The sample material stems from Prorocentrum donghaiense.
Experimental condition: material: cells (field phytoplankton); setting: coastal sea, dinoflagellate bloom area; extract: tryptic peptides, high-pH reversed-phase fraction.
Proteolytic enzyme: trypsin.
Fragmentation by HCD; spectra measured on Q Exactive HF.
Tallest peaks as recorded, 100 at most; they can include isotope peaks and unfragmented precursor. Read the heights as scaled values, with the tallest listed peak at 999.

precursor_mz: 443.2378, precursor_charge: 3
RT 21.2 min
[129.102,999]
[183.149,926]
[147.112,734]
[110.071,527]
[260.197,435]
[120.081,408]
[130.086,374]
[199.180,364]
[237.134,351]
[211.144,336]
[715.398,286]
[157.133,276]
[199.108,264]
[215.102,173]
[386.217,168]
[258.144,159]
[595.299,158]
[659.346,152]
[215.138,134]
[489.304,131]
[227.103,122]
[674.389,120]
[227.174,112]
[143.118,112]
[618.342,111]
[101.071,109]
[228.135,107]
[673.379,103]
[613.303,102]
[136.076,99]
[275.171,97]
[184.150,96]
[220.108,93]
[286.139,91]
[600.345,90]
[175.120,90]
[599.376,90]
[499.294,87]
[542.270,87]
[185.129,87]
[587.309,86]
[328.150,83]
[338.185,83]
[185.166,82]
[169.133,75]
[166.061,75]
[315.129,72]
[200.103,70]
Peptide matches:
1. VHTFGAPETLQK (near certain)
Mods: none | Theoretical neutral mass: 1326.6932 Da | Intensity explained: 48% | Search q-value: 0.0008 | Neutral mass: 1326.692 Da | Order not fixed by the main ion series: V1-H2, F4-G5, T9-L10
Peak labels:
ion	m/z
y1-H2O	129.102
y1	147.112
imm H	110.071
imm F	120.081
y1-NH3	130.086
b2	237.134
y6	715.398
y2-NH3	258.144
b6-H2O	595.299
y4	489.304
y5	618.342
imm Q	101.071
b6	613.303
y2	275.171
b5	542.270
PET internal	328.150
b3	338.185